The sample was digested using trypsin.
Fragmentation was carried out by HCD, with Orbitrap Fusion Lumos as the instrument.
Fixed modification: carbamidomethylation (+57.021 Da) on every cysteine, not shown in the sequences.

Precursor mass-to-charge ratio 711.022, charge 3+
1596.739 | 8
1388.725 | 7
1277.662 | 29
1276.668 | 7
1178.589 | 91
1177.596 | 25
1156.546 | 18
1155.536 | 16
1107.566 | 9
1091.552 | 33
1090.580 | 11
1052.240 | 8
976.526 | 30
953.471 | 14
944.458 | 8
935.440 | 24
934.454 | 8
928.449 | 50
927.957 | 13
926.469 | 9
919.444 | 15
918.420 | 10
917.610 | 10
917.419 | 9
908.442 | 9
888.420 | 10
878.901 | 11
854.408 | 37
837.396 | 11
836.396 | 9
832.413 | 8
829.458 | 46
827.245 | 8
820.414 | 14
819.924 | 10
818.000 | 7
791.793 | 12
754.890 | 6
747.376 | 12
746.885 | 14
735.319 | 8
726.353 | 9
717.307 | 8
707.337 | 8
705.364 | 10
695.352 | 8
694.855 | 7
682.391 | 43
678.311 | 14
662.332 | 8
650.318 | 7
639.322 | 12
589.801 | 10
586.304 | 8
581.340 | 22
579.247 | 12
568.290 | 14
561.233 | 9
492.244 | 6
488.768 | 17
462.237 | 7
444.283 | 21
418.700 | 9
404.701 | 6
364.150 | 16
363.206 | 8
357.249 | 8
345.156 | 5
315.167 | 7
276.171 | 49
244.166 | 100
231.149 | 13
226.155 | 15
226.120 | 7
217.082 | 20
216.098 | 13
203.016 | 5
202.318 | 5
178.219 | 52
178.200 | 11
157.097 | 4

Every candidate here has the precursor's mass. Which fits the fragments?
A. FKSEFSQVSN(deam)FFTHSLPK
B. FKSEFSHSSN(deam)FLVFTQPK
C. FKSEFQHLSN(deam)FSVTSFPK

Best fit: A

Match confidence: 99%
Marked peaks: 216.098 = internal SQ | 217.082 = internal SE | 226.155 = y2-18 | 244.166 = y2 | 276.171 = b2 | 315.167 = internal SQV | 357.249 = y3 | 363.206 = b3 | 364.150 = internal SEF | 418.700 = b7-18^2 | 444.283 = y4 | 462.237 = internal FSQV | 488.768 = y8^2 | 492.244 = b4 | 581.340 = y5 | 589.801 = y10^2 | 639.322 = b5 | 682.391 = y6 | 694.855 = y12-17^2 | 695.352 = y12-17^2 iso1 | 726.353 = b6 | 746.885 = y13^2 | 820.414 = y14^2 | 829.458 = y7 | 836.396 = b7-18 | 854.408 = b7 | 878.901 = b15-18^2 | 919.444 = y16-18^2 | 928.449 = y16^2 | 935.440 = b16-18^2 | 944.458 = b16^2 | 953.471 = b8 | 976.526 = y8 | 1091.552 = y9 | 1155.536 = b10 | 1156.546 = b10 iso1 | 1178.589 = y10 | 1277.662 = y11